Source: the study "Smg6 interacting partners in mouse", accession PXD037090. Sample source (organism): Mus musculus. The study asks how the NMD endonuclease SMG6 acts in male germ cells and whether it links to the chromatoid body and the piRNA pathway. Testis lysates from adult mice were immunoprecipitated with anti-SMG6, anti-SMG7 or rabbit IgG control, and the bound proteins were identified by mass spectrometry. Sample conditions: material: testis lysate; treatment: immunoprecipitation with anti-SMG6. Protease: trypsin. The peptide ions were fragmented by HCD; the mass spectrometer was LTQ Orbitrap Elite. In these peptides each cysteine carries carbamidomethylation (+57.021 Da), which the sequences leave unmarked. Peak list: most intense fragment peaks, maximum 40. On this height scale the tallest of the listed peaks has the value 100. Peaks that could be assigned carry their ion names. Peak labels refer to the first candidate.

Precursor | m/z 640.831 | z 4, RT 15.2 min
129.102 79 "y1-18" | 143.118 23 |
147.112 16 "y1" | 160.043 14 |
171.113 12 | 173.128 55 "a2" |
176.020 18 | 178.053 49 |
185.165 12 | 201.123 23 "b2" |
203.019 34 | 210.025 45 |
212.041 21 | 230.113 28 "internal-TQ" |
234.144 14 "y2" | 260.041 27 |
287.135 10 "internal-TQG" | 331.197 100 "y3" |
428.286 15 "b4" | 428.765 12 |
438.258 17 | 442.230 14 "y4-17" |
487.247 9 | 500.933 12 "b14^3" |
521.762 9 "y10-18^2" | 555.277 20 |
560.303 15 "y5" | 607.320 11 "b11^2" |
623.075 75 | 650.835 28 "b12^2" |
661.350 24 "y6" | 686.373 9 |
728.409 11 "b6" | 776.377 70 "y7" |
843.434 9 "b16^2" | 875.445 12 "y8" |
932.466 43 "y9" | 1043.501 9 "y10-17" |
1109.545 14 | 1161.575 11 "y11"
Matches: {"TVKVNWKADGNSVTQGVDTTQPSK": "high, 99%"}
Mods: none; Formula: C109H178N32O39; Bond coverage: 15 of 23; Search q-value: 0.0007; Neutral mass: 2559.295 Da; Residues the ladder does not order: T1-V2, K3-V4, N5-W6, K7-N11, T20-Q21